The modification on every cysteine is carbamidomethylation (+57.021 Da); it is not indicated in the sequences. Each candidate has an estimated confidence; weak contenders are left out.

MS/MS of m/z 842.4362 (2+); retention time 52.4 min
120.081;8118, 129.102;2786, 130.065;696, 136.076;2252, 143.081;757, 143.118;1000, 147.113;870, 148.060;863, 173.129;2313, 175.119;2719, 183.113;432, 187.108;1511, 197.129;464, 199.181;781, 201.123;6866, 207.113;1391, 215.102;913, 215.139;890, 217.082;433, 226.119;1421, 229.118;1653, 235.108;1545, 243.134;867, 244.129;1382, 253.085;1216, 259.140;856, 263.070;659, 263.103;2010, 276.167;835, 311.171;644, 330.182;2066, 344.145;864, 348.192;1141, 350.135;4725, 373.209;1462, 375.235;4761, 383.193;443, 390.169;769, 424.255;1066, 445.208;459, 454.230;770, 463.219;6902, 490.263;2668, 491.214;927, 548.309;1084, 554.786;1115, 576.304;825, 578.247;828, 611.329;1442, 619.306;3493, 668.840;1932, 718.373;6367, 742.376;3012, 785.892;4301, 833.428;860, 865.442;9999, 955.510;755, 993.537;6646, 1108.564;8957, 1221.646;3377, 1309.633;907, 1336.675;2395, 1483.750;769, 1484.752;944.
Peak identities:
  175.119 y1 +R
  276.167 y2 +T
  375.235 y3 +V
  490.263 y4 +D
  619.306 y5 +E
  718.373 y6 +V
  865.442 y7 +F
  993.537 y8 +K
  1108.564 y9 +D
  554.786 y9^2
  1221.646 y10 +I
  611.329 y10^2
  1336.675 y11 +D
  668.840 y11^2
  1483.750 y12 +F
  742.376 y12^2
  785.892 y13^2 +S
  201.123 b2 +LS
  348.192 b3 +F
  463.219 b4 +D
  576.304 b5 +I
  1309.633 b11
  259.140 y2-NH3
  183.113 b2-H2O
  330.182 b3-H2O
  445.208 b4-H2O
  173.129 a2
  548.309 a5
  833.428 precursor-H2O^2
  187.108 DV-CO internal
  207.113 SF-CO internal
  215.102 DV internal
  229.118 DI internal
  235.108 SF internal
  244.129 DK internal
  263.103 FD internal
  344.145 DID internal
  350.135 SFD internal
  491.214 FDID internal
  120.081 Imm-F
  1484.752 y12 13C
Interpretation: LSFDIDKFVEDVTR - firm, 99%
Mods: none; Molecular formula: C76H118N18O25; Theoretical neutral mass: 1682.8516 Da; Error: +3.7 ppm; Matched intensity: 84%; Bonds covered: 13 of 13; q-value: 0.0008; From protein: Pyrophosphate--fructose 6-phosphate 1-phosphotransferase (pfp, A3DCA6); Position in protein: 218-231; Species: Acetivibrio thermocellus; Peptide ends: one end was not made by the enzyme; Order not shown by the fragments: none

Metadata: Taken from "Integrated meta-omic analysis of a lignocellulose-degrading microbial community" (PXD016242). The proteins had been digested by trypsin. Spectra were acquired by HCD fragmentation; the instrument was Q Exactive.